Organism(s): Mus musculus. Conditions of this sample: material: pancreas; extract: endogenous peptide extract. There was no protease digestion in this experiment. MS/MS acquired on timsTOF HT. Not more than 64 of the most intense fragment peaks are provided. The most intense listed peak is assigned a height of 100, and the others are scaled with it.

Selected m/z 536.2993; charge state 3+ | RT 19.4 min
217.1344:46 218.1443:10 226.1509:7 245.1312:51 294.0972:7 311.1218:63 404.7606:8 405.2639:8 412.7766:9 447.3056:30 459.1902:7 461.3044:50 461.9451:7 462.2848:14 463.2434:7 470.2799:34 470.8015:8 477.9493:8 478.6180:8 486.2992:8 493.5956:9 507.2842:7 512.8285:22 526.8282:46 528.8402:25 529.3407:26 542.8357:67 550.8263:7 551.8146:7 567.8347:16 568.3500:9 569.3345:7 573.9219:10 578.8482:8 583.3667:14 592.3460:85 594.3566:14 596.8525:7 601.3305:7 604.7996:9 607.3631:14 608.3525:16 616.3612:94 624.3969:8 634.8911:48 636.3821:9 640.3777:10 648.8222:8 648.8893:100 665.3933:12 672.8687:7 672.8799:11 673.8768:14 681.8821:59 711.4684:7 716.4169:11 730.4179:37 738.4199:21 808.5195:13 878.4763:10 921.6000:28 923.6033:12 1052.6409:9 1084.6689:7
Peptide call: MLMPKKNRIAIYE [firm, 99%]
PTMs: none
Molecular formula: C72H123N19O18S2
Monoisotopic mass: 1605.8735 Da
Intensity explained: 49%
Bonds covered: 9 of 12
Residues the ladder does not order: N7-A10
Assigned peaks:
* 217.1344 = a2+
* 245.1312 = b2+
* 311.1218 = y2+
* 470.2799 = internal LMPK
* 567.8347 = y9++
* 592.3460 = b10++
* 601.3305 = b5+
* 607.3631 = y10-H2O++
* 616.3612 = y10++
* 624.3969 = internal PKKNR
* 640.3777 = b11-NH3++
* 648.8893 = b11++
* 672.8799 = y11-H2O++
* 681.8821 = y11++
* 730.4179 = b12++
* 738.4199 = y12++
* 878.4763 = y7+